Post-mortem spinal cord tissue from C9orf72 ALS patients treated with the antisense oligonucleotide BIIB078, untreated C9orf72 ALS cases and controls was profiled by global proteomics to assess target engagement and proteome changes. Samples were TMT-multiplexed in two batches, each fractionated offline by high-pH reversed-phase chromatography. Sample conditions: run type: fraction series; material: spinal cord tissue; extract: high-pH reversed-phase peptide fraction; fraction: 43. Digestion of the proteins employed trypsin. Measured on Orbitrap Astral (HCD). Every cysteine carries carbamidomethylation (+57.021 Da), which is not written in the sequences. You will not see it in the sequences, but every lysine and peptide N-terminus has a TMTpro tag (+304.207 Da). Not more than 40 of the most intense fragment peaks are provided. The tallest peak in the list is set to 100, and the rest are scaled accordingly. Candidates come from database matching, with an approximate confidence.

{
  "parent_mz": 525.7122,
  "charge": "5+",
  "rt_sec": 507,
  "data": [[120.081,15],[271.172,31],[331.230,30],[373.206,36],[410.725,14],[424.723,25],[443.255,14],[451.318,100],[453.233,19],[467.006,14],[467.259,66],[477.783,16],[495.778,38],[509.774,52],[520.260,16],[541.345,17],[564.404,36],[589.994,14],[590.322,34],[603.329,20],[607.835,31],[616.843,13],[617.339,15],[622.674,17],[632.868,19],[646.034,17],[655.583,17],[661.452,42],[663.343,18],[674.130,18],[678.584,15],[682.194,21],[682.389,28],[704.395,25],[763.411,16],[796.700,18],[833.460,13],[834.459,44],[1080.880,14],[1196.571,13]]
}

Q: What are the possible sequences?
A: VHFCGLLTLHREPVPLK [99%]

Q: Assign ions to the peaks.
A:
451.318	y1 +K
564.404	y2 +L
661.452	y3 +P
331.230	y3^2+
541.345	b2 +VH
271.172	b2^2+
424.723	b4^2+ +FC
453.233	b5^2+ +G
509.774	b6^2+ +L
616.843	b8^2+ +LT
589.994	b12^3+
607.835	b8-H2O^2+
520.260	internal-HREP
120.081	imm(F)
617.339	b8^2+ M+1

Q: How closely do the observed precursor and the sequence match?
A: The error is -1.3 ppm, given a calculated m/z of 525.7129.

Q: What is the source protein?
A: von Willebrand factor A domain-containing protein 5A (VWA5A, O00534), residues 2 to 18.